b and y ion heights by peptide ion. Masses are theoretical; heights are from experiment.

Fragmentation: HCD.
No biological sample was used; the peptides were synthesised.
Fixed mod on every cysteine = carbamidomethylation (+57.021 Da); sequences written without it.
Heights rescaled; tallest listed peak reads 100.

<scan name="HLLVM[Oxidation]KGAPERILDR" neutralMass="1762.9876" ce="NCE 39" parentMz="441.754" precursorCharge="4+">
<mz>175.119 251.150 258.661 290.146 300.175 336.711 364.234 385.560 398.231 401.233 403.230 416.901 433.749 434.571 449.759 463.303 467.594 485.277 505.289 513.788 516.314 577.836 610.338 624.848 651.353 700.888 738.433 795.445 963.544</mz>
<rel>57 64 1 4 2 10 35 1 1 2 8 1 1 2 30 24 1 15 2 100 9 24 2 1 2 1 1 2 1</rel>
<assignment>"y1" "b2" "y4++" "y2" "y7+++" "y5++" "b3" "y10+++" "b7++" "y6++" "y3" "b11+++" "b8++" "y11+++" "y7++" "b4" "y12+++" "y8++" "y13+++" "y9++" "y4" "y10++" "b5" "b11++" "y11++" "y12++" "b6" "b14++" "b9"</assignment>
</scan>

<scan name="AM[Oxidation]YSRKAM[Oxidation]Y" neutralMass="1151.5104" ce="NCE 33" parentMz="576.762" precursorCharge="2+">
<mz>182.081 219.080 329.117 377.189 467.726 486.225 541.244 753.371 771.382 824.408 934.445</mz>
<rel>15 55 21 19 36 49 36 38 52 36 100</rel>
<assignment>"y1" "b2" "y2" "b6++" "y7++" "b8++" "y8++" "b6" "y6" "b7" "y7"</assignment>
</scan>

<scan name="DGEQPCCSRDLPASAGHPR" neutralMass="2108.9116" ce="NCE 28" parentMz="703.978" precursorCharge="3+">
<mz>173.056 272.172 302.098 396.709 409.231 430.157 453.251 466.252 537.289 588.815 603.219 624.321 632.331 659.761 695.358 708.288 712.347 792.411 840.888 904.918 969.439 1205.431 1318.515</mz>
<rel>4 1 15 15 1 9 1 3 3 1 3 7 2 4 5 1 3 22 100 9 1 1 4</rel>
<assignment>"b2" "y2" "b3" "y8++" "y3" "b4" "y9++" "y4" "y5" "y11++" "b10++" "y6" "y12++" "b11++" "y7" "b12++" "y13++" "y8" "y15++" "y16++" "y17++" "b10" "b11"</assignment>
</scan>

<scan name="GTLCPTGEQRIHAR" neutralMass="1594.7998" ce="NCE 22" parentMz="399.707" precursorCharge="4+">
<mz>159.076 175.119 246.156 260.824 322.846 383.215 388.879 442.223 455.254 479.918 483.765 534.289 582.815 662.831</mz>
<rel>12 2 2 1 3 5 62 56 4 7 47 19 100 4</rel>
<assignment>"b2" "y1" "y2" "y6+++" "y8+++" "y3" "y10+++" "y11+++" "y7++" "y12+++" "y8++" "y9++" "y10++" "y11++"</assignment>
</scan>

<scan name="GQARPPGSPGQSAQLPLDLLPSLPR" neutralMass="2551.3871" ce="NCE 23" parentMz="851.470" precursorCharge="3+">
<mz>175.119 272.172 285.174 385.256 413.226 472.288 510.278 517.262 560.840 569.341 596.297 617.382 660.326 664.353 682.425 716.868 751.385 765.395 795.509 821.937 879.450 901.512 910.536 935.992 992.534 1033.517 1120.672 1141.119 1191.587 1233.757 1319.645 1361.815 1432.729</mz>
<rel>2 16 2 1 3 2 5 6 30 46 9 7 52 1 10 100 6 4 6 7 12 4 7 10 17 3 63 2 4 7 3 3 12</rel>
<assignment>"y1" "y2" "y5++" "y3" "b4" "y4" "b5" "b11++" "y10++" "y5" "b13++" "y11++" "b14++" "b7" "y6" "b15++" "b8" "b16++" "y7" "b17++" "b18++" "y17++" "y8" "b19++" "b20++" "b11" "y10" "b23++" "b13" "y11" "b14" "y12" "b15"</assignment>
</scan>

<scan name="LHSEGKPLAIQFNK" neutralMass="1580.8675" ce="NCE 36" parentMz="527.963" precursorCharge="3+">
<mz>147.113 251.150 261.156 325.187 326.674 338.182 360.706 375.201 408.224 431.743 465.774 467.261 523.803 524.246 529.821 536.283 558.332 587.833 622.854 649.367 652.341 661.367 666.370 720.404 734.899 749.394 833.488 862.478 930.541 933.515 1046.599 1058.636 1115.657 1174.658</mz>
<rel>13 100 21 1 2 11 1 9 23 2 13 8 3 5 1 18 2 1 1 16 7 1 5 30 1 1 12 1 30 3 1 1 1 1</rel>
<assignment>"y1" "b2" "y2" "y5++" "b6++" "b3" "y6++" "b7++" "y3" "b8++" "y8++" "b9++" "b10++" "b5" "y9++" "y4" "y10++" "b11++" "y11++" "y5" "b6" "b12++" "y12++" "y6" "y13++" "b7" "y7" "b8" "y8" "b9" "b10" "y9" "y10" "b11"</assignment>
</scan>

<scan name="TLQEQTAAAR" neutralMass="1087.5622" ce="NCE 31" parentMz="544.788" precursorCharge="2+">
<mz>175.119 215.139 246.156 317.193 343.198 388.230 437.723 489.278 600.299 617.337 746.379 874.438</mz>
<rel>11 39 11 16 10 22 31 34 9 37 77 100</rel>
<assignment>"y1" "b2" "y2" "y3" "b3" "y4" "y8++" "y5" "b5" "y6" "y7" "y8"</assignment>
</scan>

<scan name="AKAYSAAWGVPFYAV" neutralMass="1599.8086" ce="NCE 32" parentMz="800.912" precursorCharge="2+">
<mz>118.086 189.123 200.139 271.176 352.187 425.216 434.240 453.727 499.255 503.261 521.272 551.788 592.309 596.308 625.322 663.346 695.376 849.425 906.447 1005.515 1102.568 1249.636 1412.700</mz>
<rel>16 42 9 5 27 2 6 5 4 8 6 5 13 76 3 19 3 18 29 100 4 31 5</rel>
<assignment>"y1" "y2" "b2" "b3" "y3" "b8++" "b4" "b9++" "y4" "b10++" "b5" "b11++" "b6" "y5" "b12++" "b7" "y6" "b8" "b9" "b10" "b11" "b12" "b13"</assignment>
</scan>

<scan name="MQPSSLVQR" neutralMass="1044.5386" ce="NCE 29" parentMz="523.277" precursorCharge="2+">
<mz>175.119 260.106 303.178 393.727 402.246 515.330 602.362 644.307 689.394 786.447 914.505</mz>
<rel>2 26 1 27 2 1 5 1 6 100 1</rel>
<assignment>"y1" "b2" "y2" "y7++" "y3" "y4" "y5" "b6" "y6" "y7" "y8"</assignment>
</scan>

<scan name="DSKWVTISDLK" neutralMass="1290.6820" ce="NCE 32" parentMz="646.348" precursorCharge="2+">
<mz>147.113 203.066 260.197 331.161 375.224 462.256 517.241 545.319 575.340 588.835 616.309 676.388 717.357 775.456 830.441 917.473 961.535 1032.500 1089.630 1145.584</mz>
<rel>23 4 52 17 9 26 29 16 14 12 13 60 5 78 8 3 100 10 4 1</rel>
<assignment>"y1" "b2" "y2" "b3" "y3" "y4" "b4" "y9++" "y5" "y10++" "b5" "y6" "b6" "y7" "b7" "b8" "y8" "b9" "y9" "b10"</assignment>
</scan>

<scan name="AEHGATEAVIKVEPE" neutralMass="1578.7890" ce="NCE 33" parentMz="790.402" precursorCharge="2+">
<mz>148.060 201.087 245.113 338.146 374.156 384.170 395.167 433.704 466.204 473.224 554.293 567.252 601.319 603.828 668.349 690.362 696.295 714.403 716.875 754.883 767.332 813.472 866.400 884.509 979.484 1013.551 1107.579 1114.599 1185.636 1206.648 1242.658 1335.690</mz>
<rel>11 1 100 21 4 1 12 2 14 1 2 10 10 10 11 10 9 3 1 1 26 1 41 2 28 1 4 2 1 4 3 11</rel>
<assignment>"y1" "b2" "y2" "b3" "y3" "b8++" "b4" "b9++" "b5" "y4" "b11++" "b6" "y5" "b12++" "b13++" "y13++" "b7" "y6" "b14++" "y14++" "b8" "y7" "b9" "y8" "b10" "y9" "b11" "y10" "y11" "b12" "y12" "b13"</assignment>
</scan>